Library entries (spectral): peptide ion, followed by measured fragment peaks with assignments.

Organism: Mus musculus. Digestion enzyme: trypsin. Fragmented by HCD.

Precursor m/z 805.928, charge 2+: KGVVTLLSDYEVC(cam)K
mz:120.081; intensity:4
mz:122.072; intensity:4
mz:129.102; intensity:53; annotation:y1-H2O
mz:130.086; intensity:14; annotation:y1-NH3
mz:133.043; intensity:8; annotation:imm C(cam)
mz:136.076; intensity:13; annotation:imm Y
mz:147.113; intensity:19; annotation:y1
mz:149.074; intensity:5
mz:167.082; intensity:3
mz:168.066; intensity:5
mz:169.097; intensity:10; annotation:b2-NH3
mz:175.119; intensity:26
mz:183.113; intensity:3
mz:183.150; intensity:9
mz:185.092; intensity:4
mz:186.124; intensity:9; annotation:b2
mz:187.108; intensity:4
mz:201.124; intensity:9
mz:203.103; intensity:40
mz:204.134; intensity:14
mz:207.087; intensity:4
mz:213.087; intensity:10
mz:215.104; intensity:3
mz:215.140; intensity:3
mz:216.098; intensity:3
mz:224.838; intensity:4
mz:227.103; intensity:3
mz:230.114; intensity:5
mz:231.097; intensity:81
mz:233.132; intensity:3
mz:240.099; intensity:4
mz:243.080; intensity:11
mz:244.093; intensity:10
mz:257.196; intensity:3; annotation:a3
mz:260.107; intensity:24
mz:275.173; intensity:4
mz:285.193; intensity:13; annotation:b3
mz:288.204; intensity:13
mz:289.133; intensity:3; annotation:y2-H2O
mz:293.114; intensity:3
mz:307.143; intensity:41; annotation:y2
mz:336.130; intensity:11
mz:340.188; intensity:4
mz:344.128; intensity:4
mz:356.266; intensity:9; annotation:a4
mz:361.150; intensity:3
mz:362.138; intensity:31
mz:372.224; intensity:35
mz:374.241; intensity:3
mz:375.133; intensity:12
mz:379.165; intensity:9
mz:380.158; intensity:5
mz:384.260; intensity:11; annotation:b4
mz:401.288; intensity:13
mz:406.213; intensity:14; annotation:y3
mz:407.207; intensity:5
mz:409.217; intensity:4
mz:435.198; intensity:11
mz:504.221; intensity:5
mz:535.252; intensity:4; annotation:y4
mz:540.290; intensity:3
mz:567.277; intensity:4
mz:580.385; intensity:4; annotation:b6-H2O
mz:584.302; intensity:20
mz:595.230; intensity:10
mz:598.390; intensity:4; annotation:b6
mz:615.811; intensity:5
mz:627.382; intensity:100
mz:663.308; intensity:3
mz:700.433; intensity:3
mz:711.476; intensity:10; annotation:b7
mz:763.390; intensity:3
mz:790.446; intensity:44
mz:820.345; intensity:4
mz:891.492; intensity:29
mz:900.382; intensity:20; annotation:y7
mz:913.538; intensity:9; annotation:b9
mz:967.441; intensity:4
mz:975.465; intensity:18
mz:988.523; intensity:4
mz:1005.540; intensity:41
mz:1013.469; intensity:14; annotation:y8
mz:1076.604; intensity:3; annotation:b10
mz:1086.565; intensity:5
mz:1103.540; intensity:10
mz:1120.566; intensity:49
mz:1126.546; intensity:9; annotation:y9
mz:1127.583; intensity:3
mz:1134.517; intensity:3
mz:1135.509; intensity:11
mz:1205.643; intensity:13; annotation:b11
mz:1227.590; intensity:17; annotation:y10
mz:1231.597; intensity:14
mz:1248.621; intensity:28
mz:1281.683; intensity:5
mz:1282.653; intensity:3
mz:1326.664; intensity:5; annotation:y11
mz:1327.663; intensity:5; annotation:y11 isotope
mz:1379.671; intensity:14
mz:1482.771; intensity:3; annotation:y13
Estimated confidence: confident, 99%

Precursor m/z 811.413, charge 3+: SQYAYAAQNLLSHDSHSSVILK
mz:175.119; intensity:12
mz:181.061; intensity:22
mz:198.087; intensity:5; annotation:b2-H2O
mz:199.072; intensity:12; annotation:b2-NH3
mz:200.140; intensity:5
mz:207.113; intensity:5
mz:215.138; intensity:6
mz:216.098; intensity:100; annotation:b2
mz:226.118; intensity:12
mz:235.109; intensity:13
mz:243.109; intensity:4
mz:243.134; intensity:6
mz:252.109; intensity:6
mz:255.144; intensity:4
mz:258.163; intensity:5
mz:260.197; intensity:23; annotation:y2
mz:274.123; intensity:20
mz:278.113; intensity:13
mz:288.204; intensity:4
mz:296.195; intensity:4
mz:306.144; intensity:7; annotation:internal AYA
mz:314.143; intensity:4
mz:324.155; intensity:5
mz:325.190; intensity:5
mz:372.122; intensity:4
mz:373.208; intensity:12
mz:373.281; intensity:10; annotation:y3
mz:379.162; intensity:35; annotation:b3
mz:387.207; intensity:5
mz:390.134; intensity:5
mz:421.208; intensity:5
mz:443.215; intensity:4
mz:450.198; intensity:5; annotation:b4
mz:461.169; intensity:4
mz:480.256; intensity:16
mz:484.243; intensity:4
mz:539.927; intensity:4
mz:541.301; intensity:4
mz:588.323; intensity:14
mz:631.309; intensity:5
mz:650.332; intensity:4
mz:672.337; intensity:5
mz:679.827; intensity:4
mz:705.368; intensity:4
mz:715.344; intensity:12; annotation:b13-H2O 2+
mz:745.380; intensity:4
mz:747.357; intensity:12
mz:749.395; intensity:4
mz:750.396; intensity:5
mz:760.867; intensity:5
mz:761.356; intensity:11
mz:775.429; intensity:4; annotation:y14 2+
mz:779.398; intensity:4
mz:788.363; intensity:4
mz:792.383; intensity:4
mz:796.883; intensity:10
mz:802.425; intensity:6
mz:809.389; intensity:12
mz:851.466; intensity:4
mz:870.501; intensity:11; annotation:y8
mz:872.456; intensity:5
mz:874.968; intensity:15; annotation:y16 2+
mz:902.455; intensity:6
mz:903.424; intensity:5
mz:910.482; intensity:13; annotation:y17 2+
mz:910.988; intensity:17; annotation:y17 2+ isotope
mz:913.399; intensity:4
mz:914.415; intensity:6
mz:915.963; intensity:11
mz:916.465; intensity:14
mz:935.482; intensity:4
mz:971.464; intensity:5
mz:972.504; intensity:5
mz:973.490; intensity:13
mz:979.476; intensity:6
mz:985.533; intensity:12; annotation:y9
mz:992.025; intensity:25; annotation:y18 2+
mz:1027.534; intensity:15; annotation:y19 2+
mz:1030.518; intensity:5
mz:1038.459; intensity:6
mz:1063.520; intensity:5
mz:1064.526; intensity:5
mz:1074.527; intensity:17
mz:1090.598; intensity:4
mz:1109.074; intensity:18; annotation:y20 2+
mz:1121.556; intensity:6
mz:1122.585; intensity:13; annotation:y10
mz:1138.493; intensity:4
mz:1150.598; intensity:6
mz:1174.606; intensity:6
mz:1175.639; intensity:21
mz:1176.613; intensity:6
mz:1209.608; intensity:22; annotation:y11
mz:1210.630; intensity:10
mz:1237.590; intensity:6
mz:1290.605; intensity:4
mz:1322.703; intensity:12; annotation:y12
mz:1350.667; intensity:11
mz:1483.821; intensity:4
mz:1549.848; intensity:7; annotation:y14
Estimated confidence: confident, 99%

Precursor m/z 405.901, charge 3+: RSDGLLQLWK
mz:84.045; intensity:6; annotation:imm Q-NH3
mz:84.081; intensity:13; annotation:imm K-NH3
mz:86.097; intensity:100; annotation:imm L/I
mz:97.150; intensity:3
mz:101.072; intensity:6; annotation:imm Q
mz:110.072; intensity:5
mz:112.087; intensity:2; annotation:imm R-NH3
mz:120.081; intensity:39
mz:129.066; intensity:2
mz:129.103; intensity:12; annotation:y1-H2O
mz:130.065; intensity:3
mz:130.087; intensity:8; annotation:y1-NH3
mz:131.118; intensity:2
mz:132.081; intensity:2
mz:136.076; intensity:12
mz:141.102; intensity:4
mz:143.118; intensity:3
mz:147.113; intensity:17; annotation:y1
mz:158.093; intensity:1
mz:159.092; intensity:14; annotation:imm W
mz:170.060; intensity:2
mz:175.087; intensity:3
mz:175.119; intensity:8
mz:180.102; intensity:1
mz:183.149; intensity:2
mz:185.165; intensity:5
mz:187.087; intensity:2
mz:196.144; intensity:1
mz:197.129; intensity:3
mz:199.180; intensity:2
mz:201.123; intensity:1
mz:211.144; intensity:1
mz:214.155; intensity:3; annotation:internal LQ-CO
mz:221.129; intensity:2
mz:224.139; intensity:4
mz:225.124; intensity:2
mz:231.113; intensity:2
mz:234.145; intensity:3
mz:235.148; intensity:3
mz:240.098; intensity:6
mz:242.151; intensity:9; annotation:internal LQ
mz:249.123; intensity:1
mz:249.160; intensity:2
mz:272.176; intensity:3; annotation:internal LW-CO
mz:278.666; intensity:3
mz:288.171; intensity:3
mz:288.201; intensity:2
mz:294.182; intensity:2
mz:298.155; intensity:3
mz:300.171; intensity:3; annotation:internal LW
mz:316.167; intensity:3; annotation:y2-NH3
mz:333.192; intensity:15; annotation:y2
mz:355.233; intensity:2; annotation:internal LLQ
mz:357.712; intensity:1
mz:359.168; intensity:11; annotation:b3
mz:388.195; intensity:3; annotation:a4
mz:416.189; intensity:38; annotation:b4
mz:428.230; intensity:2; annotation:internal QLW
mz:446.276; intensity:7; annotation:y3
mz:484.257; intensity:2
mz:501.278; intensity:22; annotation:a5
mz:529.274; intensity:38; annotation:b5
mz:556.324; intensity:4; annotation:y4-H2O
mz:557.310; intensity:12; annotation:y4-NH3
mz:574.338; intensity:5; annotation:y4
mz:597.410; intensity:5
mz:601.407; intensity:1
mz:614.364; intensity:5; annotation:a6
mz:642.355; intensity:4; annotation:b6
mz:662.345; intensity:1
mz:687.423; intensity:4; annotation:y5
mz:770.417; intensity:2; annotation:b7
Estimated confidence: confident, 99%